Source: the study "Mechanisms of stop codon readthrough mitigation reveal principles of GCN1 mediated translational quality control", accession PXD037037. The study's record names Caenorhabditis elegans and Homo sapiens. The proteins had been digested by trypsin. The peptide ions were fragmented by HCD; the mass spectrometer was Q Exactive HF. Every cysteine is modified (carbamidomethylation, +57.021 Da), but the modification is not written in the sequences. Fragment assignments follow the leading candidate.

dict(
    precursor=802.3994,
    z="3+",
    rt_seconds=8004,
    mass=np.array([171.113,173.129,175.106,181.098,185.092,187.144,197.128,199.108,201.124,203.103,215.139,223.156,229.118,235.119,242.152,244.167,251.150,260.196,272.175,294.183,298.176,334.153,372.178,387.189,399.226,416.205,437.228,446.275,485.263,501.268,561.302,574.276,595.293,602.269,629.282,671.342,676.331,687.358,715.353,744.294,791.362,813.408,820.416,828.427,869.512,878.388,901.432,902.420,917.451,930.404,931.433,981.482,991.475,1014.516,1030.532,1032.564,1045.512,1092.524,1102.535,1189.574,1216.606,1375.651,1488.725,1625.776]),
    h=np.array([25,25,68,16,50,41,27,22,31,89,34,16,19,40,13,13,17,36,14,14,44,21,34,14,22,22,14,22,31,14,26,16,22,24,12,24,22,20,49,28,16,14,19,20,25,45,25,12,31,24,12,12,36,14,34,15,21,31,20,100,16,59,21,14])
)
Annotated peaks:
171.113,int. PT-28
173.129,int. LS-28
175.106,a2
181.098,int. PT-18
185.092,b2-18
187.144,int. TI-28
197.128,int. TI-18
199.108,int. PT
201.124,int. LS
203.103,b2
215.139,int. TI
223.156,int. HI-28
235.119,int. PH
251.150,int. HI
260.196,y2
298.176,b3-18
372.178,int. PHH
399.226,b4-18
437.228,int. HIW
446.275,y3
485.263,int. PHHI
561.302,y4
595.293,y10^2
629.282,int. PTLSDD
671.342,int. PHHIW
676.331,y5
791.362,y6
813.408,y13^2
878.388,y7
917.451,b8
991.475,y8
1030.532,b9
1045.512,y17^2
1092.524,y9
1189.574,y10
1216.606,b10
1375.651,y11
1488.725,y12
1625.776,y13
Suggested sequence: TTITEPHHIWPTLSDDDWIK
Posterior probability: 0.99
Also possible: none close
Molecular formula: C110H161N27O34 | Precursor error: +2.7 ppm | Matched intensity: 72% | Bonds covered: 14 of 19 | Source protein: Pre-mRNA-splicing factor 8 homolog (prp-8, P34369) | Protein positions: 1952-1971 | Taxon: Caenorhabditis elegans